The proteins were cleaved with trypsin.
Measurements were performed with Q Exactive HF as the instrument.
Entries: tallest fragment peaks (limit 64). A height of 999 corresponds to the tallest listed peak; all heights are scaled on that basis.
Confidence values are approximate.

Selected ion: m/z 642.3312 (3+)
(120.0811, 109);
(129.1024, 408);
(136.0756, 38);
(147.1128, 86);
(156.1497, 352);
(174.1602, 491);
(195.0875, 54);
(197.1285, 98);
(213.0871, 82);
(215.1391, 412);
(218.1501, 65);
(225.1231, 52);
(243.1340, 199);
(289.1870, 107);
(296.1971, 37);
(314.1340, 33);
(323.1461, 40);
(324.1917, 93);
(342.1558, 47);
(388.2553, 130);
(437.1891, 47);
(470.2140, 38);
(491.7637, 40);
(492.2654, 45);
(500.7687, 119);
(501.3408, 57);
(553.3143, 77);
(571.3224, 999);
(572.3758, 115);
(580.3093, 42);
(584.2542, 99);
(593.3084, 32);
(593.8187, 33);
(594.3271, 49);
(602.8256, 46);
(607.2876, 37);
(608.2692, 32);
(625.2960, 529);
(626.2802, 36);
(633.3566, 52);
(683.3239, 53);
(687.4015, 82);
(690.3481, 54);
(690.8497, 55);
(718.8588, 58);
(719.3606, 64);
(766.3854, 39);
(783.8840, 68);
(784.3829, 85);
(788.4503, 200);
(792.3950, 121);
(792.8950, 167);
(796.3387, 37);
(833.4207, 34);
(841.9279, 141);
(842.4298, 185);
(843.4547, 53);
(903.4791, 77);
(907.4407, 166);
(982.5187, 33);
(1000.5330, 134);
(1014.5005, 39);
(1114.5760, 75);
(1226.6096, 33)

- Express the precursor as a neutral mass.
  Subtract 1.00728 from the m/z and multiply the result by 3: 1923.972 Da.

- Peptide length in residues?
  18 residues long.

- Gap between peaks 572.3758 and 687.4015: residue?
  The residue matching the gap of 115.0257 is aspartate (D), residue mass 115.0269.

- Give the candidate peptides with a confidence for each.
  {"ELVFGHQNPDTDAIVAAK": 0.99}

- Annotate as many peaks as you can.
  Imm-F = 120.0811 | y1-18 = 129.1024 | y1 = 147.1128 | a2 = 215.1391 | y2 = 218.1501 | b2-18 = 225.1231 | b2 = 243.1340 | y3 = 289.1870 | int. PDT = 314.1340 | int. GHQ = 323.1461 | b3-18 = 324.1917 | int. FGH = 342.1558 | y4 = 388.2553 | int. GHQN = 437.1891 | int. FGHQ = 470.2140 | y10-18(2+) = 491.7637 | y10-18(2+) iso1 = 492.2654 | y10(2+) = 500.7687 | y5 = 501.3408 | y6 = 572.3758 | y7 = 687.4015 | y13(2+) = 690.3481 | y13(2+) iso1 = 690.8497 | y14(2+) = 718.8588 | y14(2+) iso1 = 719.3606 | y15-17(2+) = 783.8840 | y15-17(2+) iso1 = 784.3829 | y8 = 788.4503 | y15(2+) = 792.3950 | y15(2+) iso1 = 792.8950 | y16-17(2+) = 833.4207 | y16(2+) = 841.9279 | y16(2+) iso1 = 842.4298 | y9 = 903.4791 | b8-18 = 907.4407 | y10-18 = 982.5187 | y10 = 1000.5330 | y11 = 1114.5760